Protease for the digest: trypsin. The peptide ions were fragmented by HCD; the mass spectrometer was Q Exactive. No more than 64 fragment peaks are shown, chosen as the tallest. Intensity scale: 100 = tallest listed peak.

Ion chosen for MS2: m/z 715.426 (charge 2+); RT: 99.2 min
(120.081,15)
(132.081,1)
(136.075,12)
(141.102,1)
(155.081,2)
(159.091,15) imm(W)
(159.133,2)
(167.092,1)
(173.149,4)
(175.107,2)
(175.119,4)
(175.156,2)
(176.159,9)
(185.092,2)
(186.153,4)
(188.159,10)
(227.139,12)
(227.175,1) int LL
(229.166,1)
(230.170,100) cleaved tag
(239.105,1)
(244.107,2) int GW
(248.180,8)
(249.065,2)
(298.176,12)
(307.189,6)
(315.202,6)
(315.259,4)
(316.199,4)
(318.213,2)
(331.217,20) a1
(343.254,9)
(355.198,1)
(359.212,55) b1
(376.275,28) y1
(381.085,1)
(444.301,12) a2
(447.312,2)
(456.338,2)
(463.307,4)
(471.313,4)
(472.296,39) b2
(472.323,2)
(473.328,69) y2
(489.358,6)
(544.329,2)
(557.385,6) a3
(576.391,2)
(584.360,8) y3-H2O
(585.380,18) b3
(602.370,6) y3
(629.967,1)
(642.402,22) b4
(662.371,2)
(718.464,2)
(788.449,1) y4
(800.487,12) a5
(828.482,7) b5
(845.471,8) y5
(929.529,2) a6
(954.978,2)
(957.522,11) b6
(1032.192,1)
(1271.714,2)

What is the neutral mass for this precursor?
1428.837 Da, found by subtracting 1.00728 from the m/z and multiplying the difference by 2.

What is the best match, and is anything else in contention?
(tmt)-ELLGWEPK(tmt)
Match confidence: firm

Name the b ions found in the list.
b1, b2, b3, b4, b5 and b6.

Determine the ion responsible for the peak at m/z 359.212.
The ion at m/z 359.212 is b1, corresponding to the first residue (E), charge 1+.

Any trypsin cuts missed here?
No, none.